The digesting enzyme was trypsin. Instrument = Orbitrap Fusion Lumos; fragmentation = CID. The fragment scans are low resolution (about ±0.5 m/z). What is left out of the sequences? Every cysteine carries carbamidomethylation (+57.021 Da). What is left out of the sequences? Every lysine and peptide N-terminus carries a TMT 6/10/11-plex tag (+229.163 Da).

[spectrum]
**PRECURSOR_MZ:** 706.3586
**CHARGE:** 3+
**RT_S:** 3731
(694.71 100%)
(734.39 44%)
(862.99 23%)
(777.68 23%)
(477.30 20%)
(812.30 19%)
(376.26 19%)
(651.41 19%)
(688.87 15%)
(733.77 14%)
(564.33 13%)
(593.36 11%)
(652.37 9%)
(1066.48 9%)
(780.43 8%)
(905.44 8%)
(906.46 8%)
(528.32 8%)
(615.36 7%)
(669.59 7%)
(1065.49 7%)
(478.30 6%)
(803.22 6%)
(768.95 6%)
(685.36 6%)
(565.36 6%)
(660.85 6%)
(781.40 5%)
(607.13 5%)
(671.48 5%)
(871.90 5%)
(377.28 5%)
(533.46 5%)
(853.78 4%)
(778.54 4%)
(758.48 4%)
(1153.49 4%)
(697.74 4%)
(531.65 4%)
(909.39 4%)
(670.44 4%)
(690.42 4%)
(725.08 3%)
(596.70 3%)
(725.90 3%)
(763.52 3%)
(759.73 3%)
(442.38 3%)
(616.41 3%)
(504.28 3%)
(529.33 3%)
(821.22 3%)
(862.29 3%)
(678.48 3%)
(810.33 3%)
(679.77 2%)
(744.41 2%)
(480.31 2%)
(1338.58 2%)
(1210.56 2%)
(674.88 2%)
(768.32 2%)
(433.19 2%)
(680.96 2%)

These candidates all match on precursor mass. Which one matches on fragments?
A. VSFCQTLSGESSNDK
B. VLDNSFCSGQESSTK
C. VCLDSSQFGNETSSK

Answer B: VLDNSFCSGQESSTK. Compare the matched b and y ions: 5 for A, 11 for B and 4 for C.

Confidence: 99%
Ion assignments: y1 at 376.26, y1 iso1 at 377.28, b2 at 442.38, y2 at 477.30, y2 iso1 at 478.30, y3 at 564.33, y3 iso1 at 565.36, y4 at 651.41, y4 iso1 at 652.37, b11++ at 733.77, b5 at 758.48, b12++ at 777.68, y5 at 780.43, y5 iso1 at 781.40, b13-H2O++ or b13-NH3++ at 812.30, b6 at 905.44, b7 at 1065.49